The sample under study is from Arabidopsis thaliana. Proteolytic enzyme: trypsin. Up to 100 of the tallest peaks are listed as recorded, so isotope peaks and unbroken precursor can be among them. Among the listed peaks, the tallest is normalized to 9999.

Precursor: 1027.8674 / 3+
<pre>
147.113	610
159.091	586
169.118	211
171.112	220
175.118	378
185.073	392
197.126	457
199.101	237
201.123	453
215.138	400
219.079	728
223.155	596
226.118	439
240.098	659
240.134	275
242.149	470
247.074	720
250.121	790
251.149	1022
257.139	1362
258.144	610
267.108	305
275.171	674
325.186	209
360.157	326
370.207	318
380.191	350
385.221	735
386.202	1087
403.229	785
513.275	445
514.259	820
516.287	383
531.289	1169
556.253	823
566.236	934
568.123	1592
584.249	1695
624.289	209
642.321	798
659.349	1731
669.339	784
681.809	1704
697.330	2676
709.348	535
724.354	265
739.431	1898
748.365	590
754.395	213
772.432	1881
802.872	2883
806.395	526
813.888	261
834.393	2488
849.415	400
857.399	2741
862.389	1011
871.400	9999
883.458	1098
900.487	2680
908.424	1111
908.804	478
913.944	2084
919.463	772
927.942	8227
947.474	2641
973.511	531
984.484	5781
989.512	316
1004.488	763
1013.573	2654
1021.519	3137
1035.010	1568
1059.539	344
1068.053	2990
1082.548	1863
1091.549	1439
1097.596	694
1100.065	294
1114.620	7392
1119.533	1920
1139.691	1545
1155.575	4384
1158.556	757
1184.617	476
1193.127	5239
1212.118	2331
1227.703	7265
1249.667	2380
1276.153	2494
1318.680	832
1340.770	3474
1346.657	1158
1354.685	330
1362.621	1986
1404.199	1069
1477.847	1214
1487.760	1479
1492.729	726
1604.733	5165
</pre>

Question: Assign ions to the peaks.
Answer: y(1) at 147.113, int. IG at 171.112, int. LS at 201.123, int. IT at 215.138, a(2) at 219.079, int. HL-CO at 223.155, int. LQ at 242.149, b(2) at 247.074, int. HL at 251.149, int. EH at 267.108, y(2) at 275.171, b(3) at 360.157, int. QLQ at 370.207, int. LEH at 380.191, y(3)-H2O at 385.221, y(3)-NH3 at 386.202, y(3) at 403.229, y(4)-H2O at 513.275, y(4)-NH3 at 514.259, y(4) at 531.289, a(5) at 556.253, b(5)-H2O at 566.236, b(5) at 584.249, b(11)^2 at 624.289, y(5)-NH3 at 642.321, y(5) at 659.349, a(6) at 669.339, b(12)^2 at 681.809, b(6) at 697.330, y(12)^2 at 739.431, y(6) at 772.432, b(14)^2 at 802.872, a(7) at 806.395, b(7) at 834.393, b(15)-H2O^2 at 862.389, b(15)^2 at 871.400, y(7)-NH3 at 883.458, y(7) at 900.487, b(16)^2 at 927.942, b(8) at 947.474, y(16)-NH3^2 at 973.511, b(17)^2 at 984.484, b(9) at 1004.488, y(8) at 1013.573, b(18)^2 at 1035.010, y(18)-NH3^2 at 1059.539, y(18)^2 at 1068.053, b(19)-H2O^2 at 1082.548, b(19)^2 at 1091.549, y(9)-NH3 at 1097.596, y(9) at 1114.620, b(10) at 1119.533, b(20)^2 at 1155.575, y(20)-NH3^2 at 1184.617, y(20)^2 at 1193.127, b(21)^2 at 1212.118, y(10) at 1227.703, y(21)^2 at 1249.667, b(22)^2 at 1276.153, b(12) at 1362.621, b(24)^2 at 1404.199, y(12) at 1477.847, b(14) at 1604.733

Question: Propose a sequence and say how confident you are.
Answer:
1. DMLSHLHIGDQDLEHLITLQLQQQQK: 0.99